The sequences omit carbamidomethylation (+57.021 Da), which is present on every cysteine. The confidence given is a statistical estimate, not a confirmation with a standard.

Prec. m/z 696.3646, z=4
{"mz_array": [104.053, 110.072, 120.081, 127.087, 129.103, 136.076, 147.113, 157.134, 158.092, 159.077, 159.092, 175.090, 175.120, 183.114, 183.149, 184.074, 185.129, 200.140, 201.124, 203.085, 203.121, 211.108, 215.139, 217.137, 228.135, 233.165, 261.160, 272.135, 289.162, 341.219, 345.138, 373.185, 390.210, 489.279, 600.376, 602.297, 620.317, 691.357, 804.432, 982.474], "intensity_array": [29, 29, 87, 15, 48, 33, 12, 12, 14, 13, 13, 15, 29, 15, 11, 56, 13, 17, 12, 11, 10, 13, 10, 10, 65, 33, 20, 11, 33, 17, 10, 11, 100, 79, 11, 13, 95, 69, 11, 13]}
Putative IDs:
1) INLETGKIEDFVKFDTGAIAMVTGGR (0.90)
Chemical formula: C123H200N32O39S; Calculated monoisotopic mass: 2781.4371 Da; Matched intensity: 68%; Protein match: 40S ribosomal protein S4 (NCU02181, Q7SE03); Taxon: Neurospora crassa; Observed mass: 2781.429 Da
Annotation:
ion	m/z
immonium M	104.05
immonium F	120.08
int(AI-CO)	157.13
y1-NH3	158.09
int(TG)	159.08
int(AM-CO)	175.09
y1	175.12
int(VT-H2O)	183.11
int(AI)	185.13
a2	200.14
int(VT)	201.12
int(AM)	203.09
b2-NH3	211.11
b2	228.14
y3-NH3	272.14
y3	289.16
b3	341.22
y4-NH3	373.19
y4	390.21
y5	489.28
y6	620.32
y7	691.36

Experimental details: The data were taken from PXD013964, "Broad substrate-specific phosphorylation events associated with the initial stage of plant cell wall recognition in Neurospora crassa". Species of origin: Neurospora crassa. Sample details: strain: FGSC 2489; genotype: wild type; medium: Vogel's salts, pre-grown on 2% sucrose; treatment: D-galacturonic acid + L-rhamnose; dose: 1 mM each; time: 2 minute. The digesting enzyme was trypsin. Spectra from Q Exactive.